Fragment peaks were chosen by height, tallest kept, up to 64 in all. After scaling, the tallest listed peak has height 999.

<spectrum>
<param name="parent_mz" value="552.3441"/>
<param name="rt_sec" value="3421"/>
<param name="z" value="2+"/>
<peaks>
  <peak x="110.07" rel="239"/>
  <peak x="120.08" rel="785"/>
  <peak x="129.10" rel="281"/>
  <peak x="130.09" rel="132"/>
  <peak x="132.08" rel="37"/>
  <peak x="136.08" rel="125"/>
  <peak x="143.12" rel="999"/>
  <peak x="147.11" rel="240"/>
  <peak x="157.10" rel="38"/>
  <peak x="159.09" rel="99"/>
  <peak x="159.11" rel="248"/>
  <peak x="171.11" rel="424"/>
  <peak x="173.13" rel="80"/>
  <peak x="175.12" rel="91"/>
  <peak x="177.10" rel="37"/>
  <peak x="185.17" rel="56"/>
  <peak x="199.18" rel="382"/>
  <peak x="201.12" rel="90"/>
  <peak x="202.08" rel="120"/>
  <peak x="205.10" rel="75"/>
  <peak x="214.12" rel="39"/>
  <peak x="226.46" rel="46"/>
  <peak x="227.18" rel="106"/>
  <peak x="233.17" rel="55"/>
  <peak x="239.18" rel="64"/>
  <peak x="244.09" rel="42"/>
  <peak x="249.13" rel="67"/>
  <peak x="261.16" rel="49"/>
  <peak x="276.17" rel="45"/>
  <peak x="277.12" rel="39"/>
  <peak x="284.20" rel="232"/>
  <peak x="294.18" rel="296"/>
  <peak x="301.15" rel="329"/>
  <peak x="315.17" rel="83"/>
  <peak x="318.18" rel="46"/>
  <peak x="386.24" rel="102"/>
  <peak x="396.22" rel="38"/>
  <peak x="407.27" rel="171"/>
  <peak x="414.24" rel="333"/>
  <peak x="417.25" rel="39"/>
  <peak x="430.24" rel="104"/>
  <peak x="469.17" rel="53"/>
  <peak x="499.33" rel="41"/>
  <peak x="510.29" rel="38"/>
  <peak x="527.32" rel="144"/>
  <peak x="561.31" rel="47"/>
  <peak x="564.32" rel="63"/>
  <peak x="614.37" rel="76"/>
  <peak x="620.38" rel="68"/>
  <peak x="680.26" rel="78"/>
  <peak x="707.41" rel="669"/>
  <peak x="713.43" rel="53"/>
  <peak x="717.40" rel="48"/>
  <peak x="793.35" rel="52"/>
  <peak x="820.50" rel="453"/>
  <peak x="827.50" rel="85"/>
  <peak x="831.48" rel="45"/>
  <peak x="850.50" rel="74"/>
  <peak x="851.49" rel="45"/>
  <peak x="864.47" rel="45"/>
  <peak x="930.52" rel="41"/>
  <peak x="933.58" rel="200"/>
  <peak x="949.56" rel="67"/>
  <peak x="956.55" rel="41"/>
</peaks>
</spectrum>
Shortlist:
* GIIISNVIFK	95%
* GILISNVIFK	5%
The I/L forms fit the peaks equally well.
Modified residues: none; Formula: C53H90N12O13; Calculated monoisotopic mass: 1102.6750 Da; Precursor mass error: -1.3 ppm; Explained intensity: 70%; Cleavages seen: 7 of 9; Precursor neutral mass: 1102.674 Da; Order not fixed by the main ion series: G1-I2, N6-V7
Peaks accounted for (best match):
| m/z | ion |
|---|---|
| 147.11 | y1+ +K |
| 294.18 | y2+ +F |
| 407.27 | y3+ +I |
| 620.38 | y5+ +NV |
| 707.41 | y6+ +S |
| 820.50 | y7+ +I |
| 933.58 | y8+ +I |
| 171.11 | b2+ +GI |
| 284.20 | b3+ +I |
| 129.10 | y1-H2O+ |
| 130.09 | y1-NH3+ |
| 276.17 | y2-H2O+ |
| 143.12 | a2+ |
| 173.13 | internal-IS-CO |
| 199.18 | internal-II-CO |
| 201.12 | internal-IS |
| 202.08 | internal-SN |
| 214.12 | internal-NV |
| 227.18 | internal-II |
| 233.17 | internal-IF-CO |
| 261.16 | internal-IF |
| 301.15 | internal-SNV |
| 414.24 | internal-ISNV |
| 120.08 | imm(F) |

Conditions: Cleavage enzyme: trypsin. Fragmentation used: HCD.